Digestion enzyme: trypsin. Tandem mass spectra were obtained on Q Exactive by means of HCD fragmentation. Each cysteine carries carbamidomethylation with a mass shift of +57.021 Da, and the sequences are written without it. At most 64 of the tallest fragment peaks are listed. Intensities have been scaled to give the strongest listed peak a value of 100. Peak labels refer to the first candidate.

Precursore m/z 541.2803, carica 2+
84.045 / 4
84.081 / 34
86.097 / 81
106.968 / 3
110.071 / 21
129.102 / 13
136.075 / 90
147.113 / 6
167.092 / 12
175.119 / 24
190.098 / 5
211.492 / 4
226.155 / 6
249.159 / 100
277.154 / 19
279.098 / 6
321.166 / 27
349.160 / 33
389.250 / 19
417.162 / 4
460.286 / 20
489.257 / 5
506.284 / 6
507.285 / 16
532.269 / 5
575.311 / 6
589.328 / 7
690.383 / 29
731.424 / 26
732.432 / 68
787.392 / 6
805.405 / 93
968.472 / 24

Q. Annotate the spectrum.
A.
- 84.045: imm(E-H2O)
- 84.081: imm(K-NH3)
- 86.097: imm(L/I)
- 129.102: y1-H2O
- 136.075: imm(Y)
- 147.113: y1
- 249.159: a2
- 277.154: b2
- 279.098: YD internal
- 389.250: y2
- 417.162: DTEA internal
- 460.286: y3
- 532.269: parent-H2O++
- 589.328: y4
- 690.383: y5
- 787.392: y6-H2O
- 805.405: y6
- 968.472: y7

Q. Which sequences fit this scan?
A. LYDTEAK[GG]K
Confidence in the match: 99%